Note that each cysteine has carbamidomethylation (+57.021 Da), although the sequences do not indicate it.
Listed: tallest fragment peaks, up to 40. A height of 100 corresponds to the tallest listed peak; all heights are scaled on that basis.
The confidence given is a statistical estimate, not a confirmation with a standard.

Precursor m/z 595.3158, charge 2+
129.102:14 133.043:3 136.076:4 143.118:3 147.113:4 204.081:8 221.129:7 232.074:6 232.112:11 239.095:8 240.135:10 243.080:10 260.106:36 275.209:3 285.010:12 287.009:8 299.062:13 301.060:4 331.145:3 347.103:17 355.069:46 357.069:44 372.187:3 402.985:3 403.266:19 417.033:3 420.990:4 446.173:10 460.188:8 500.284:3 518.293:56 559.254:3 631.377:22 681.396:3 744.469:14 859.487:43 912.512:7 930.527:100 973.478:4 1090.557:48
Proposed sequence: VCADLIN[+0.9840]GAKK [high]
Modifications: deamidation on N7
Formula: C50H88N14O17S
Theoretical neutral mass: 1188.6173 Da
Error: -0.2 ppm
Explained intensity: 70%
Backbone bonds with an ion: 9 of 10
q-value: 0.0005
Observed mass: 1188.617 Da
Residues the ladder does not order: G8-A9
Assignments: y9+ = 930.527, y5+ = 518.293, y10+ = 1090.557, y8+ = 859.487, b2+ = 260.106, y6+ = 631.377, y4+ = 403.266, int. CAD = 347.103, y7+ = 744.469, y1-H2O+ = 129.102, a2+ = 232.112, b4+ = 446.173, int. CA-CO = 204.081, int. CADL = 460.188, y9-H2O+ = 912.512, int. CA = 232.074, y1+ = 147.113, y2+ = 275.209, immonium C(cam) = 133.043, int. N[+0.9840]GAK = 372.187, b5+ = 559.254, b3+ = 331.145

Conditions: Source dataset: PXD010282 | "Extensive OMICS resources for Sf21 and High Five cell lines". Organisms in this study: Spodoptera frugiperda and Trichoplusia ni. The sample: strain: High Five; material: cells; extract: tryptic peptides, high pH reversed-phase prefractionated; method: MaxQuant Andromeda peak list, HCD FTMS. The proteins had been digested by trypsin. Processing: isotope clusters collapsed and converted to charge 1; other peaks left as measured.